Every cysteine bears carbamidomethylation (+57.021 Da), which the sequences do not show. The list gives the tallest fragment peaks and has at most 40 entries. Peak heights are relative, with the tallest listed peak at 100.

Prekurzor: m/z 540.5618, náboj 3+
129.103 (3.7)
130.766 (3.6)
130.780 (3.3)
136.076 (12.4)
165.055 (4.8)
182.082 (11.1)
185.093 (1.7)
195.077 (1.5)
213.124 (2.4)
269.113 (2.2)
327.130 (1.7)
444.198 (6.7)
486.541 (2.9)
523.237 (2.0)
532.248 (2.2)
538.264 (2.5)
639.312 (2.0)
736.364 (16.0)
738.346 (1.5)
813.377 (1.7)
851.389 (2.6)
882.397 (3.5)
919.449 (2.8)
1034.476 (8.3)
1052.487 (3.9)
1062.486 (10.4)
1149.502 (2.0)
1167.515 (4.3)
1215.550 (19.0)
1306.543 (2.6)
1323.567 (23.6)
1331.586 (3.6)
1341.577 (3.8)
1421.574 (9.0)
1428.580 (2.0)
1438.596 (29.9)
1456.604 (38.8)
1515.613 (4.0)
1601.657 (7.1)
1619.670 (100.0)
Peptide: SSDDRRGDRYDDY (0.90)
Chemical formula: C64H94N22O28
Theoretical neutral mass: 1618.6608 Da
Mass error: +1.7 ppm
Intensity explained: 61%
Bond coverage: 5 of 12
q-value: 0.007
Taxon: Homo sapiens
Measured neutral mass: 1618.664 Da
Residues the ladder does not order: S1-D3, R5-R9, Y10-D11
Interpreted peaks: 136.076 (Y immonium) | 182.082 (y1) | 444.198 (y10^3+) | 523.237 (b9^2+) | 1215.550 (y9) | 1306.543 (b11-17) | 1323.567 (b11) | 1421.574 (b12-17) | 1428.580 (y11-17) | 1438.596 (b12) | 1515.613 (y12-17) | 1619.670 (p)

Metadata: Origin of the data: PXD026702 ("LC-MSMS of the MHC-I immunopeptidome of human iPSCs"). The sample derives from Homo sapiens. Conditions of this sample: strain: Fibro-iPSC; material: cells; treatment: interferon gamma; dose: 40 ng/mL; time: 72 hours; extract: MHC class I immunoprecipitation (W6/32). Keep in mind that nobody digested this sample with a protease before measuring it. The experiment used Q Exactive HF as its mass spectrometer.